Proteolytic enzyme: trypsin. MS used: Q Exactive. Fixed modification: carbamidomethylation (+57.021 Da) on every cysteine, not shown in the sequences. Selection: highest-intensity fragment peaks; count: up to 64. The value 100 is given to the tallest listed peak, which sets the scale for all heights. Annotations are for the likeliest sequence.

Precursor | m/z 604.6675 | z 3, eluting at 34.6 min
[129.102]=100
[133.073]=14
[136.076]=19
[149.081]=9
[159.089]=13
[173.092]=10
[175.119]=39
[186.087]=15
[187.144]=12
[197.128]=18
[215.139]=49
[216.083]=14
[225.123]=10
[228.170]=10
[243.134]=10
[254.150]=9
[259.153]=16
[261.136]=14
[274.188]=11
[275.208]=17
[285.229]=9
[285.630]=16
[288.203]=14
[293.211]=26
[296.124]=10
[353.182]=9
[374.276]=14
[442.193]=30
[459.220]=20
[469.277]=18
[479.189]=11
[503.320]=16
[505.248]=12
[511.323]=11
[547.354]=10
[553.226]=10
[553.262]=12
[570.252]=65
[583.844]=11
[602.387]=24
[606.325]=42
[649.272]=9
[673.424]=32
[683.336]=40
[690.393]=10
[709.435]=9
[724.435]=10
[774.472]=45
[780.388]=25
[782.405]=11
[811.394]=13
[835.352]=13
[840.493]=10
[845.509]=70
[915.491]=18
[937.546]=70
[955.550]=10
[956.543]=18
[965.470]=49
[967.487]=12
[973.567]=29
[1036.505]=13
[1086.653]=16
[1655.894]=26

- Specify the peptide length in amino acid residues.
  Length: 17 residues.

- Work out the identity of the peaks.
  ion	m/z
y2	275.208
y3	374.276
y4	503.320
y5	602.387
y6	673.424
y7	774.472
y8	845.509
y9	973.567
y10	1086.653
y15	1655.894
b3	254.150
b9	967.487
y9-H2O	955.550
y9-NH3	956.543
a2	129.102
int PSEQ	442.193
int PSEQQ	570.252
int PSEQQL	683.336

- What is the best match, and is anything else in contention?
  1. GVPSEQQLQATAVEVKK - 0.99

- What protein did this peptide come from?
  Protein transport protein sec16 (LOC112281266, A0A2K1KLZ1, Physcomitrium patens), residues 685 to 701 (shared; other genes: 1).

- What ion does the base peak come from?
  You are looking at a2 at m/z 129.102, which corresponds to the first 2 residues (GV), charge 1+, minus CO.